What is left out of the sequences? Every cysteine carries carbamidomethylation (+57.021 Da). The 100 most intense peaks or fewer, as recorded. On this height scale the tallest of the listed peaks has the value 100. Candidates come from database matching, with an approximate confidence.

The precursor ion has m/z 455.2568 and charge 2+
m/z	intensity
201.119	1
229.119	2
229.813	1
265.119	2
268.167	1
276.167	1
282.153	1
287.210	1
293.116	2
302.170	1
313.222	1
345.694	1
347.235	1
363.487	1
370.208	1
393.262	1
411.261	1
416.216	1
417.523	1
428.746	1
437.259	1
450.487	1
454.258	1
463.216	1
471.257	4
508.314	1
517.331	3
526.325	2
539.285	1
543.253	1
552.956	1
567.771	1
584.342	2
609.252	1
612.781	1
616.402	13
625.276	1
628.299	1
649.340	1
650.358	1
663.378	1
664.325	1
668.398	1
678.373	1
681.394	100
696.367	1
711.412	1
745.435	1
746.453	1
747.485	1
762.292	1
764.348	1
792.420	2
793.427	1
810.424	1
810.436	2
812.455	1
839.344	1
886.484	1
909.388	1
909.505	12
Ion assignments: 370.208 [y2 +K[+86.0368]H], 471.257 [y3 +T], 584.342 [y4 +I], 681.394 [y5 +P], 810.436 [y6 +E], 229.119 [b2 +VE], 663.378 [y5-H2O], 792.420 [y6-H2O], 909.505 [prec], 526.325 [internal-PITK[+86.0368]], 793.427 [y6-H2O iso1]
Possible peptides:
1) VEPITK[+86.0368]H	fairly confident
Mods: hydroxyisobutyrylation on K6
Precursor mass error: +2.5 ppm
Bonds covered: 5 of 6
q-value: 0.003
Protein: Proteasome subunit alpha type-2 (Psma2, P49722)
Residues: 65-71
Observed mass: 908.499 Da
Termini: one end was not made by the enzyme

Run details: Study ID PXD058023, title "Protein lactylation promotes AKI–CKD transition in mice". Taxonomy: Mus musculus. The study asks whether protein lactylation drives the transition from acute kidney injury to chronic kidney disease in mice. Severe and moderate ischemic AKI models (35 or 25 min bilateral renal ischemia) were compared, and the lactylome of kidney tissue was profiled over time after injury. Conditions of this sample: material: kidney. Peptides were generated by digestion with trypsin. Data were collected on timsTOF Pro. These are deconvoluted peaks, so an ion of higher charge, the precursor included, can appear at its 1+ m/z.